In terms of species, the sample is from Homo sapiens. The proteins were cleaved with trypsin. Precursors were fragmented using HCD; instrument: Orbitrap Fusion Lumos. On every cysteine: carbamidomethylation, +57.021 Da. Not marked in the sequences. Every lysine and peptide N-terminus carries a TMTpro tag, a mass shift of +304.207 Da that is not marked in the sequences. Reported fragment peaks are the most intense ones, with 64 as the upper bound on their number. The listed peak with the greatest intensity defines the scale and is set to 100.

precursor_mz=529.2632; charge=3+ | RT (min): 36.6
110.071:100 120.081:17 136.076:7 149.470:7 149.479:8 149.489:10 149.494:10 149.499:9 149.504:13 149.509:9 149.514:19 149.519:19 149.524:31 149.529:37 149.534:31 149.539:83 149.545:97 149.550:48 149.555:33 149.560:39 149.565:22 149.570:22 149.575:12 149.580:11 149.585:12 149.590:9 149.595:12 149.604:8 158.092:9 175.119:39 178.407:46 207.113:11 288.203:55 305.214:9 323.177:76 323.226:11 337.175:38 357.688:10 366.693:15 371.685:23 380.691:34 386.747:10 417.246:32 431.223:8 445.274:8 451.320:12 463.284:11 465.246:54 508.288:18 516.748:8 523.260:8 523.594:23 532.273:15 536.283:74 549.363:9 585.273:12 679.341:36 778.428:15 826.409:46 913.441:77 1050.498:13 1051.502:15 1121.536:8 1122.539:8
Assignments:
175.119 y1
288.203 y2
417.246 y3
532.273 y4
679.341 y5
826.409 y6
913.441 y7
1050.498 y8
1121.536 y9
465.246 b1
536.283 b2
337.175 b3++
380.691 b4++
585.273 b7++
158.092 y1-NH3
516.748 y8-H2O++
371.685 b4-H2O++
508.288 a2
523.260 parent-H2O+++
110.071 immonium H
120.081 immonium F
305.214 whole tag
1051.502 y8 13C
1122.539 y9 13C
Peptide call: CAHSFFDELR, firm, 99%
Elemental formula: C64[13C]7H105N17[15N]2O20S
Precursor error: -0.1 ppm
Matched intensity: 46%
Cleavages seen: 9 of 9
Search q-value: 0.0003
Observed mass: 1584.768 Da
Specificity: one end was not made by the enzyme